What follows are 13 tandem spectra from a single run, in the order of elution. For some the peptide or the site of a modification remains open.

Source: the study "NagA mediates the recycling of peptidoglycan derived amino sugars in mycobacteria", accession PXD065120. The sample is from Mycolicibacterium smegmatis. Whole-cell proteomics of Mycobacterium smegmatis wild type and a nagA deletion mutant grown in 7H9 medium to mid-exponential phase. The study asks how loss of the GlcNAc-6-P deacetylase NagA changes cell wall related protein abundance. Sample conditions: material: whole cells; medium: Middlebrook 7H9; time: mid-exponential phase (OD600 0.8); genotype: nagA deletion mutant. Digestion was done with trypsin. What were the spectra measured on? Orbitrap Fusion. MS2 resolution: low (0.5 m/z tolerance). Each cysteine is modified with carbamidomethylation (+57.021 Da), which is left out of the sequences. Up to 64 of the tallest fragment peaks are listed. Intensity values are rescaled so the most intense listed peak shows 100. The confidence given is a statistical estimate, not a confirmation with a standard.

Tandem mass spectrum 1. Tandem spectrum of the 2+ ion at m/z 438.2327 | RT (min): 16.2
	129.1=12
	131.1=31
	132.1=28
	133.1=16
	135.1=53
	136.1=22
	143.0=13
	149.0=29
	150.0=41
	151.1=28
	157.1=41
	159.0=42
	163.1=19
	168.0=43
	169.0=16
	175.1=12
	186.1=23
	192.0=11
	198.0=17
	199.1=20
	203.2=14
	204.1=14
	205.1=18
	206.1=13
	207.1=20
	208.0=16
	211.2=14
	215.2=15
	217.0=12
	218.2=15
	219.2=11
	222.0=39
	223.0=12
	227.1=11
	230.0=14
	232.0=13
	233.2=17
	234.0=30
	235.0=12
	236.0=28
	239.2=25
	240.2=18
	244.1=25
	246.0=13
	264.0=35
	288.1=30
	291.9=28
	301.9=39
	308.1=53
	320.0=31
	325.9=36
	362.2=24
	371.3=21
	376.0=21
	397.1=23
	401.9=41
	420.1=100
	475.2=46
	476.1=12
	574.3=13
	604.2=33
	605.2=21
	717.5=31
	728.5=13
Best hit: SALESVNR - tentative
Peak labels: 131.1 a2 | 157.1 y1-H2O | 159.0 b2 | 175.1 y1 | 244.1 a3 | 475.2 y4 | 476.1 y4 isotope | 604.2 y5 | 717.5 y6

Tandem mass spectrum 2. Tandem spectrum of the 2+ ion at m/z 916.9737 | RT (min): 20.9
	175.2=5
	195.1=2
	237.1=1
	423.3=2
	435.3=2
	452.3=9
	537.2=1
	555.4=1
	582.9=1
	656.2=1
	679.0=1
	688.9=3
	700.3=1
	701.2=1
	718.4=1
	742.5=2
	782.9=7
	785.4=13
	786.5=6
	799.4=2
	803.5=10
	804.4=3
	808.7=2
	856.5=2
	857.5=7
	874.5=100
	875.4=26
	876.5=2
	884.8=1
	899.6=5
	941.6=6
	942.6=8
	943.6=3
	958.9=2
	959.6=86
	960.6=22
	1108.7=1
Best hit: unassigned

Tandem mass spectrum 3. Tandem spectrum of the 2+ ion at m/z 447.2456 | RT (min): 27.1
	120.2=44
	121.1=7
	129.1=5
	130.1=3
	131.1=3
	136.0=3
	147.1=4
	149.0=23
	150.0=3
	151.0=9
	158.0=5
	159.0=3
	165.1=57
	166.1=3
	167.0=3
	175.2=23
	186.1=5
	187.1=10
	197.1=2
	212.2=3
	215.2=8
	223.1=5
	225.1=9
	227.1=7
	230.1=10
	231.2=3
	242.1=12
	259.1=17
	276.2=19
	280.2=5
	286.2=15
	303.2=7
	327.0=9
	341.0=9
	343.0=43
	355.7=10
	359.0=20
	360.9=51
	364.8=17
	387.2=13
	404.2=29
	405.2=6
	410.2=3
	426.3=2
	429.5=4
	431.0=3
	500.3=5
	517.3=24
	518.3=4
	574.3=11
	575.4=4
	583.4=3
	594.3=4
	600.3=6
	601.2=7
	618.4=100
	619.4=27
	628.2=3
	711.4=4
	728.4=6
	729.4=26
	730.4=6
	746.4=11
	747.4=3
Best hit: FQTLTQR - firm
Peak labels: 175.2 y1 | 259.1 b2-NH3 or y4++ | 276.2 b2 | 286.2 y2-NH3 | 303.2 y2 | 387.2 y3-NH3 | 404.2 y3 | 405.2 y3 isotope | 500.3 y4-NH3 | 517.3 y4 | 518.3 y4 isotope | 574.3 b5-NH3 | 575.4 b5-NH3 isotope | 600.3 y5-H2O | 618.4 y5 | 619.4 y5 isotope | 728.4 y6-H2O | 729.4 y6-NH3 | 730.4 y6-NH3 isotope | 746.4 y6 | 747.4 y6 isotope

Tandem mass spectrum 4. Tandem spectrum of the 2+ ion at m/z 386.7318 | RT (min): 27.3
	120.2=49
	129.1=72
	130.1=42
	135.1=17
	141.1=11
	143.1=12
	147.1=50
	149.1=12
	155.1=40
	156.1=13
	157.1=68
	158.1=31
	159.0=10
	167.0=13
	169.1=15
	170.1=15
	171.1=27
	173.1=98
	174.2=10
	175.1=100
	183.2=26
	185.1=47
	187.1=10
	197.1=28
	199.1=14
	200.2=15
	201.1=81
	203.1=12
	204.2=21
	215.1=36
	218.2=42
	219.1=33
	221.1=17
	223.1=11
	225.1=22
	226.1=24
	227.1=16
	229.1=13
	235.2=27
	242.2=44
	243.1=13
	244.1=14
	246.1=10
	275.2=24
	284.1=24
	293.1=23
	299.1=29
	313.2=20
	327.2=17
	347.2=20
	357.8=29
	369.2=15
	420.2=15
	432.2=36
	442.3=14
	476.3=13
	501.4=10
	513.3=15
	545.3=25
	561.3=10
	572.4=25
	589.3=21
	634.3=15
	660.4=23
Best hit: AEAIGLAK - speculative; alternatively EAVAALAK - speculative
The evidence is split between these peptides.
Peak labels (first sequence): 129.1 y1-H2O | 147.1 y1 | 173.1 a2 | 183.2 b2-H2O | 200.2 y2-H2O | 201.1 b2 | 218.2 y2 | 244.1 a3 | 313.2 y3-H2O | 442.3 b5 | 501.4 y5 | 572.4 y6

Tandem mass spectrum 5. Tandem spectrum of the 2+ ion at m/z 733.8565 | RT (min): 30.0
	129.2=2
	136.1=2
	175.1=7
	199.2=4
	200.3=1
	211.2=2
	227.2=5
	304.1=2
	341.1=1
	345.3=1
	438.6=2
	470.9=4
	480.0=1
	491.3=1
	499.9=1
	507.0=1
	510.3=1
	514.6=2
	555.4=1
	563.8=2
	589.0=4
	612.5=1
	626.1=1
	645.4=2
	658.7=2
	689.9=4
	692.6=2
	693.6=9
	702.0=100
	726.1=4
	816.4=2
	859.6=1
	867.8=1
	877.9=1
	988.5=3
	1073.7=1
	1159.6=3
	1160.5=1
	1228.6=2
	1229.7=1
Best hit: LLNGEGERFM(ox)ER - good
Peak labels: 175.1 y1 | 199.2 a2 | 227.2 b2 | 470.9 y7++ | 563.8 y9++ | 988.5 a9

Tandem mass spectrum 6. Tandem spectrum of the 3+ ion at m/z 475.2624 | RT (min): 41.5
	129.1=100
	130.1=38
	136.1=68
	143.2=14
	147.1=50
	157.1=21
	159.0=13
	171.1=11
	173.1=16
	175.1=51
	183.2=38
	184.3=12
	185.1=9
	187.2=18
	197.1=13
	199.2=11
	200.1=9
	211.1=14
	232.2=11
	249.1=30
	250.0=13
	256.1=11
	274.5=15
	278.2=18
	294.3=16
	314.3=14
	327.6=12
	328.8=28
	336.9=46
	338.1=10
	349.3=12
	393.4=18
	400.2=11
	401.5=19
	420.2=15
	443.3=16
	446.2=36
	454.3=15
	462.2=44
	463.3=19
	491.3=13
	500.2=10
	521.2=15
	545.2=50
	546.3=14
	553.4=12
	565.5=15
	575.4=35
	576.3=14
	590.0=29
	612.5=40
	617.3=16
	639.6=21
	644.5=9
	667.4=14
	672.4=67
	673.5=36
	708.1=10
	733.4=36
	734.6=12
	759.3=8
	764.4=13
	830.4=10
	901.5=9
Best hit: KTQVAIGVYASMR - tentative
Peak labels: 136.1 imm Y | 157.1 y1-H2O | 175.1 y1 | 314.3 y5++ | 393.4 y3

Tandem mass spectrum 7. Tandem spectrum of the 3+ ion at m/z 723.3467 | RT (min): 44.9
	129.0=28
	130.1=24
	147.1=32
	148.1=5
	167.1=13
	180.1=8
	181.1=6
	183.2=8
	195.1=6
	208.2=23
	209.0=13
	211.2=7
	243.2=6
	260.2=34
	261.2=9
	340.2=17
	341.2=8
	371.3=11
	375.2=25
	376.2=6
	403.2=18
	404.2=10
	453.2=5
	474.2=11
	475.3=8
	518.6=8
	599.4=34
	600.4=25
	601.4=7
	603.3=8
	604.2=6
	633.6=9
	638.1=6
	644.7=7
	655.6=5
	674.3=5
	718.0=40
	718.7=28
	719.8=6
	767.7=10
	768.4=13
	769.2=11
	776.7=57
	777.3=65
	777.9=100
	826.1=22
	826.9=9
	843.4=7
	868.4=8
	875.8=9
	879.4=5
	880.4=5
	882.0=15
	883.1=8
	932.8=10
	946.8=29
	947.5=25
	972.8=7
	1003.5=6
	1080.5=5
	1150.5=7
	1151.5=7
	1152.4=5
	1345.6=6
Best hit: none found

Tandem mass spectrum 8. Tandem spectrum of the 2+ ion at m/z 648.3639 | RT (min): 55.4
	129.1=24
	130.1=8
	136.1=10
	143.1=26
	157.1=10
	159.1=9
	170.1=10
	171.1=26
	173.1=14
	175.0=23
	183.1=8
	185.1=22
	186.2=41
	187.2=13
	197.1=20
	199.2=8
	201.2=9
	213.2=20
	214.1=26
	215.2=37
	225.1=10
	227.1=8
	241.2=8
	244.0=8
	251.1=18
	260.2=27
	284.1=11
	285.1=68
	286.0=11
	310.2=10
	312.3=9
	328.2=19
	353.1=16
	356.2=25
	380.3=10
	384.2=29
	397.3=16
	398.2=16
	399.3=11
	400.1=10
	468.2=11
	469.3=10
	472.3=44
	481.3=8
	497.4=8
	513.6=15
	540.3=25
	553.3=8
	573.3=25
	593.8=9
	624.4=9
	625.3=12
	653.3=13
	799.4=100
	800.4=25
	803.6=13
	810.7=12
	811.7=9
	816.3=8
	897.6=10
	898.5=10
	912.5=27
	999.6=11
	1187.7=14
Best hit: VANVLPETPDIK - firm
Peak labels: 129.1 y1-H2O | 143.1 a2 | 171.1 b2 | 260.2 y2 | 285.1 b3 | 356.2 a4 | 384.2 b4 | 472.3 y4 | 497.4 b5 or y9-H2O++ | 573.3 y5 | 799.4 y7 | 800.4 y7 isotope | 912.5 y8

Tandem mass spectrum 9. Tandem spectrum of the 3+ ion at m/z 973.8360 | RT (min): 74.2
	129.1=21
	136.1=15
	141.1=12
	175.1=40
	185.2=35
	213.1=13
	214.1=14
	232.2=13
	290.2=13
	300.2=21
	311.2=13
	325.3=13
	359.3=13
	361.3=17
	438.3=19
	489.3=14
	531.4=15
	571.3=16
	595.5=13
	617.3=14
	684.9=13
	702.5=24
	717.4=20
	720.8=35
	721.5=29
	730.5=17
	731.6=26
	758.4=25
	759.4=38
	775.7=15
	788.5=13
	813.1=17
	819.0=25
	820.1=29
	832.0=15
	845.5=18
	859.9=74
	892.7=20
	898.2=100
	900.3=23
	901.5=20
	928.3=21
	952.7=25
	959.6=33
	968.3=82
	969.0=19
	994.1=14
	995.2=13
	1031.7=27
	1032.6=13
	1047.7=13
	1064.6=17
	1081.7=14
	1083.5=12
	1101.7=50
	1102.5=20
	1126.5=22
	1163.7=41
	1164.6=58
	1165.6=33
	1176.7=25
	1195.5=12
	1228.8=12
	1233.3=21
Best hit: LDDATEDRIEELVHAGAVARPTGTGIGR - speculative
Peak labels: 175.1 y1 | 214.1 y2-H2O | 232.2 y2 | 617.3 a6 | 720.8 y21+++ | 758.4 y8 | 759.4 y22+++ | 819.0 b14++ | 845.5 b15-H2O++ | 859.9 y25+++ | 898.2 y26+++ | 1081.7 b20++

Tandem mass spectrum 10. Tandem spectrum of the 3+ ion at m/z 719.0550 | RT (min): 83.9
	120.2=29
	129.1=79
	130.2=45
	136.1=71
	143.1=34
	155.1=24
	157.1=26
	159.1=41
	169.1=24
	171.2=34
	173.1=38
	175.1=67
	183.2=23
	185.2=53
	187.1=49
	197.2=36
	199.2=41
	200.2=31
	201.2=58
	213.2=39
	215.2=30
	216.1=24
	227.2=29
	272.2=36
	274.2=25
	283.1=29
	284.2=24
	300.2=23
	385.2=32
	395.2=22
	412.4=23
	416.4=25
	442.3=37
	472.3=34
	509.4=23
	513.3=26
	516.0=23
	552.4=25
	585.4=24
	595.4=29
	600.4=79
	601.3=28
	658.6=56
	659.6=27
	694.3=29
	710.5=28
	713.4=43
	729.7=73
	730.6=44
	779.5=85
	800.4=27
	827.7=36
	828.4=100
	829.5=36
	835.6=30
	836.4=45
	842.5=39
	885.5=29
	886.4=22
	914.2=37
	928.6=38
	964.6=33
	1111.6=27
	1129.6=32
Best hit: IDRSFVAELGSNPGDLPIVR - speculative
Peak labels: 120.2 imm F | 157.1 y1-H2O | 175.1 y1 | 201.2 a2 | 274.2 y2 | 385.2 b3 | 395.2 b7++ | 472.3 b4 | 694.3 b13++ or y6-H2O | 710.5 y14-H2O++ | 836.4 b16++ | 842.5 y16++

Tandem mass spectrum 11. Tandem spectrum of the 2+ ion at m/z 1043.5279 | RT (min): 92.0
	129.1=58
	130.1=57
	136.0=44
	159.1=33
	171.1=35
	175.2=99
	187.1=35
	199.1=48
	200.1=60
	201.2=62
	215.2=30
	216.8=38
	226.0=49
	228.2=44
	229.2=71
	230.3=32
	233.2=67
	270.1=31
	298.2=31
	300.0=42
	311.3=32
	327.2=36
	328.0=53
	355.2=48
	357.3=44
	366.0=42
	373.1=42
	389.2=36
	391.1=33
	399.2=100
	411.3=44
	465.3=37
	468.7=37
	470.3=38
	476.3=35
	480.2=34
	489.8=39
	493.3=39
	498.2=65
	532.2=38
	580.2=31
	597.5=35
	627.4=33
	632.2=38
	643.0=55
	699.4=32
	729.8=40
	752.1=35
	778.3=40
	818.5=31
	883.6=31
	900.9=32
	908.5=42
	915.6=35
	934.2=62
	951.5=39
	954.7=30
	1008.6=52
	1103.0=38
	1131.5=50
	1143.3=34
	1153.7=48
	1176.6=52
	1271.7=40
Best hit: EVVAVAIDLGQGGEDMEVVR - good
Peak labels: 175.2 y1 | 201.2 a2 | 229.2 b2 | 328.0 b3 | 355.2 y3-H2O | 373.1 y3 | 399.2 b4 | 480.2 b5-H2O | 498.2 b5 | 934.2 y8 | 1176.6 y11

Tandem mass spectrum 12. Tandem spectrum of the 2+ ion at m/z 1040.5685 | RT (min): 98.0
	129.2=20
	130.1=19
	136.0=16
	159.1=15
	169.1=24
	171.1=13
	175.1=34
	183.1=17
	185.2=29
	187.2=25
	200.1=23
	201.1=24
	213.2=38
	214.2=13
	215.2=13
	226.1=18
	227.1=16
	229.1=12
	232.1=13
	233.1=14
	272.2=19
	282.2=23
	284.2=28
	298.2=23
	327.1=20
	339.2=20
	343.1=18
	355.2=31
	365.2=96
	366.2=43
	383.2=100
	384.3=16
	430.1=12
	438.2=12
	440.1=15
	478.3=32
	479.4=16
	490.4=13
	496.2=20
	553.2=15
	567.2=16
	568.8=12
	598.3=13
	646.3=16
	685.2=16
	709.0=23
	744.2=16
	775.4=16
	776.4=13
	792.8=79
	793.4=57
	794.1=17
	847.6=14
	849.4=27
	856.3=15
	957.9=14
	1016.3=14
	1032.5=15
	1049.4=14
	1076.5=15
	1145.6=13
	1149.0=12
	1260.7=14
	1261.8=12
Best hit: unassigned

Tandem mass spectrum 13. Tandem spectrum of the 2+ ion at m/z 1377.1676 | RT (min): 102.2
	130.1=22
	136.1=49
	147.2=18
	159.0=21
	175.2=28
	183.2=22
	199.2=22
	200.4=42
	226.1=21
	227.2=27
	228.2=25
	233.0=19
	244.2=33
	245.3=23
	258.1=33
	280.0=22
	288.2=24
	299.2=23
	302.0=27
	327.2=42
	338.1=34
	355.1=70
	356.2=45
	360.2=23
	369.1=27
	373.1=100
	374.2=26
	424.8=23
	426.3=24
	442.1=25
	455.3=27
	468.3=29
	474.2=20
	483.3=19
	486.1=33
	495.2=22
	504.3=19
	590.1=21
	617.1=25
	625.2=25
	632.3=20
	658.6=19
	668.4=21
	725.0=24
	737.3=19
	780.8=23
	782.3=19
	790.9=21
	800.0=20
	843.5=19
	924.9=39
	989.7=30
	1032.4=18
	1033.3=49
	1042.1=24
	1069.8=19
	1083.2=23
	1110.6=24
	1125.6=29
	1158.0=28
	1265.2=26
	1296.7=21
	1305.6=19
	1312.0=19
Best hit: ENEIMPIQIRPHPYEFSLYYDV - speculative; alternatively AWAAERLDEAITLDDM(ox)AAVSAM(ox)SKR - speculative
The evidence is split between these peptides.
Peak labels (first sequence): 136.1 imm Y | 226.1 b2-H2O | 227.2 b2-NH3 | 233.0 y2 | 244.2 b2 | 355.1 b3-H2O | 373.1 b3 | 374.2 b3 isotope | 468.3 b4-H2O | 486.1 b4 | 617.1 b5 | 843.5 y13++ | 924.9 b15++